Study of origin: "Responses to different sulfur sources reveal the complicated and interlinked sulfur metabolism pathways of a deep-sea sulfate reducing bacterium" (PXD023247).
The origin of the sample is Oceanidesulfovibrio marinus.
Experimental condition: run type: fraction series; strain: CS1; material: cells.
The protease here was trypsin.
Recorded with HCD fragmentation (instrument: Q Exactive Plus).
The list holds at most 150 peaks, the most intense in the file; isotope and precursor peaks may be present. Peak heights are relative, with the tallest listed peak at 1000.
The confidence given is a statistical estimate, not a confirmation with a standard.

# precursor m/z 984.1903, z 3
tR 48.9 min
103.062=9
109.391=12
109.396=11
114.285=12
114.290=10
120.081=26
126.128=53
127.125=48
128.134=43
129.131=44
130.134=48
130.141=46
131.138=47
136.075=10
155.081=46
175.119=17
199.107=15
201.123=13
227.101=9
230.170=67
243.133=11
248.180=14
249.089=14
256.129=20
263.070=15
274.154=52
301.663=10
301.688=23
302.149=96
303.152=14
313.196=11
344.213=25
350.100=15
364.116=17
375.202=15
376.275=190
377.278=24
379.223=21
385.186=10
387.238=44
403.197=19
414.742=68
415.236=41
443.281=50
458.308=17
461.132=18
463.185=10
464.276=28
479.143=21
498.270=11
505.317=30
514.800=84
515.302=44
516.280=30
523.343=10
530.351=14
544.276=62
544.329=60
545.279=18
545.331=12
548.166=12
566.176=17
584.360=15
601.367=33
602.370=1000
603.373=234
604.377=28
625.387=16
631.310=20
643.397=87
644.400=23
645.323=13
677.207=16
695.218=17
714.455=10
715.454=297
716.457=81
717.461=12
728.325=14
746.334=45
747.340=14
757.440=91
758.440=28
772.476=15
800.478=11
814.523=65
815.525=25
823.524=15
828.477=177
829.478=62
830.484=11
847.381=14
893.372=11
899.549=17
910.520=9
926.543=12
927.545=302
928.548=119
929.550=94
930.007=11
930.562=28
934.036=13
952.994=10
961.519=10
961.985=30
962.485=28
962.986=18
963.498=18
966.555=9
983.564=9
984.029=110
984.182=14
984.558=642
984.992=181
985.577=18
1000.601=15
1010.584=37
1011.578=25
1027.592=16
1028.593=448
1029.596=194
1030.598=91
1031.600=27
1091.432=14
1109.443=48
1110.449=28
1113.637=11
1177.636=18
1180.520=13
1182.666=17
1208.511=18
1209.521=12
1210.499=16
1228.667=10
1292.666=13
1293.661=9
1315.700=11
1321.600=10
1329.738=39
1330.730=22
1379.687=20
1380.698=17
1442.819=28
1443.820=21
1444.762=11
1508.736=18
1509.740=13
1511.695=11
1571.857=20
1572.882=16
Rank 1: [TMT6plex]-NVTVNAVTPGFIESDM[Oxidation]TDVLPEK[TMT6plex] - firm
Calculated monoisotopic mass: 2949.5411 Da
Bond coverage: 19 of 22
Observed mass: 2949.549 Da
Order not fixed by the main ion series: P9-G10, M16-D18
Interpreted peaks:
602.370 → y3
1028.593 → b8
927.545 → b7
715.454 → y4
603.373 → y3 isotope
1029.596 → b8 isotope
376.275 → y1
828.477 → b6
928.548 → b7 isotope
302.149 → int. PGF
929.550 → b7 2nd isotope
1030.598 → b8 2nd isotope
757.440 → b5
643.397 → b4
716.457 → y4 isotope
230.170 → whole tag
814.523 → y5
544.276 → int. PGFIE
829.478 → b6 isotope
544.329 → b3
126.128 → reporter ion
443.281 → b2
127.125 → reporter ion
130.134 → reporter ion
131.138 → reporter ion
130.141 → reporter ion
155.081 → int. PG
129.131 → reporter ion
128.134 → reporter ion
415.236 → int. PGFI
1329.738 → b11
1010.584 → b8-H2O
961.985 → y15^2+
505.317 → y2
604.377 → y3 2nd isotope
758.440 → b5 isotope
962.485 → y15^2+ isotope
1442.819 → b12
1031.600 → b8 3rd isotope
120.081 → imm F
1011.578 → b8-H2O isotope
815.525 → y5 isotope
344.213 → b1
377.278 → y1 isotope
301.688 → y3^2+
644.400 → b4 isotope
1330.730 → b11 isotope
1443.820 → b12 isotope
479.143 → int. ESDM[Oxidation]
1571.857 → b13
256.129 → int. TPG
631.310 → int. PGFIES
1379.687 → y10
403.197 → int. TPGF
962.986 → y15^2+ 2nd isotope
1508.736 → y11
1177.636 → y8
545.279 → int. PGFIE isotope
1182.666 → b10
899.549 → a7
1380.698 → y10 isotope
364.116 → int. DM[Oxidation]T
625.387 → b4-H2O
263.070 → int. DM[Oxidation]
584.360 → y3-H2O
350.100 → int. SDM[Oxidation]
1000.601 → a8
199.107 → int. TP
303.152 → int. PGF isotope
984.182 → prec^3+
249.089 → int. M[Oxidation]T
1292.666 → y9
1509.740 → y11 isotope
201.123 → int. VT
545.331 → b3 isotope
717.461 → y4 2nd isotope
830.484 → b6 2nd isotope
1315.700 → y10-CH4SO
1113.637 → y8-CH4SO
243.133 → int. IE
800.478 → a6
463.185 → int. M[Oxidation]TDV
1228.667 → y9-CH4SO
227.101 → int. PE
1293.661 → y9 isotope
910.520 → b7-NH3